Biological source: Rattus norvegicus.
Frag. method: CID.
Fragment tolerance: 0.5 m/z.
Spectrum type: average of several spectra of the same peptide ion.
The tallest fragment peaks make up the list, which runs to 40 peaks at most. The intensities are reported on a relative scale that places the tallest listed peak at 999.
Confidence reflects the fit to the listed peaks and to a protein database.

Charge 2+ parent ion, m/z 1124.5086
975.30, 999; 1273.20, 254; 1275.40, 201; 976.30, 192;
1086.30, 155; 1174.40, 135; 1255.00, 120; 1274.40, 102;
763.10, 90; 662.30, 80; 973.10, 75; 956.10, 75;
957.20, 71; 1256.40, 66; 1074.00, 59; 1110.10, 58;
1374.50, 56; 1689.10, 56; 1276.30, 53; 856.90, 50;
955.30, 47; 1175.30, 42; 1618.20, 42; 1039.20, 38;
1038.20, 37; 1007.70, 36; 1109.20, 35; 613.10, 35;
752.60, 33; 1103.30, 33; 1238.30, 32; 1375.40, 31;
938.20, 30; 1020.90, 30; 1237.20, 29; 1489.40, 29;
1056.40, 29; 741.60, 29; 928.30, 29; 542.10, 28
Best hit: QLSTEAEDVTAQPDTPDSTDK
Reliability: 0.90
PTMs: none; Intensity explained: 75%; Bond coverage: 8 of 20; Protein: Neurabin-1 (Ppp1r9a, O35867); Location: 298-318; Organism: Rattus norvegicus
Annotation: 662.30 [y6], 763.10 [y7], 975.30 [y9], 1103.30 [y10], 1174.40 [y11], 1275.40 [y12], 1374.50 [y13], 1489.40 [y14], 973.10 [b9], 1273.20 [b12], 1086.30 [y10-NH3], 542.10 [b5-NH3], 613.10 [b6-NH3], 955.30 [b9-H2O], 956.10 [b9-NH3], 1056.40 [b10-H2O], 1256.40 [b12-NH3], 976.30 [y9 isotope], 1175.30 [y11 isotope], 1276.30 [y12 isotope], 1375.40 [y13 isotope]